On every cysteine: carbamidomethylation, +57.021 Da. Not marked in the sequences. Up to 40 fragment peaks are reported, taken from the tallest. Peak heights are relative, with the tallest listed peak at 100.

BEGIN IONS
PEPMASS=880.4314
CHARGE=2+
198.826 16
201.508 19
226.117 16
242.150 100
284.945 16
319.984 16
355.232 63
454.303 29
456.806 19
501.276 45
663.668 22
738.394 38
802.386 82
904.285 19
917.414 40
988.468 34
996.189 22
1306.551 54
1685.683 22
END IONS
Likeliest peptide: GAILVCSAADGPM(ox)PQTR
Confidence in the match: strong
PTMs: oxidation on M13
Monoisotopic mass: 1758.8393 Da
Share of listed intensity explained: 69%
Protein's organism: Pseudomonas aeruginosa
Cleavage: one end was not made by the enzyme
Fragment assignments: {"y4+": 501.28, "y7+ +GPM(ox)": 802.39, "y8+ +D": 917.41, "y12+": 1306.55, "b3+ +GAI": 242.15, "b4+ +L": 355.23, "b5+ +V": 454.30, "y7-CH4SO+": 738.39, "int(PQ)": 226.12}

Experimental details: Material from Pseudomonas aeruginosa BWHPSA046 was analysed. Sample conditions: strain: PAO1; material: total cell lysate; extract: streptavidin enrichment of desthiobiotin-clicked proteins. Enzyme used for proteolysis: trypsin. Instrument | Q Exactive Plus. Note that fragments of known charge are reported as if singly charged.